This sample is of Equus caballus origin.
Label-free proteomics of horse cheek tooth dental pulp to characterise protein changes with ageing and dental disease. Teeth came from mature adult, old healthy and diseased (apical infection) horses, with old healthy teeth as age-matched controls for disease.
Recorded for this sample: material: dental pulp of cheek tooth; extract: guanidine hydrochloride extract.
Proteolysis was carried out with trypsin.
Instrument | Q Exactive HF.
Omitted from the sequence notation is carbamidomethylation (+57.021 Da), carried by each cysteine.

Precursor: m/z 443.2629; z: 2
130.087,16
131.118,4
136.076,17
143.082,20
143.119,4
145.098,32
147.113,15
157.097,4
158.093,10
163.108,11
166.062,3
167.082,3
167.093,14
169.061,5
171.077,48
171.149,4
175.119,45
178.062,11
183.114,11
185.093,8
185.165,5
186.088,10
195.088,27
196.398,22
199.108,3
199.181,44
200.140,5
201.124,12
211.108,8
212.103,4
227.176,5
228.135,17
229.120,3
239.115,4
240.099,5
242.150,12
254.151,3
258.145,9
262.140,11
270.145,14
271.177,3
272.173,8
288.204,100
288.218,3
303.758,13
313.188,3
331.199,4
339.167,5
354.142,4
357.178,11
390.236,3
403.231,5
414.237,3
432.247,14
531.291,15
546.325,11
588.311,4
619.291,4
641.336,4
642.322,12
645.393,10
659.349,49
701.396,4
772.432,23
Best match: ILQQDIR 0.75; or LLQDQLR 0.25
The fragments do not clearly separate these candidates.
Measured neutral mass: 884.511 Da
Marked peaks (best match):
288.204: y2
659.349: y5
175.119: y1
199.181: a2
772.432: y6
531.291: y4
642.322: y5-NH3
357.178: int QDI
158.093: y1-NH3
227.176: b2
403.231: y3
641.336: y5-H2O
271.177: y2-NH3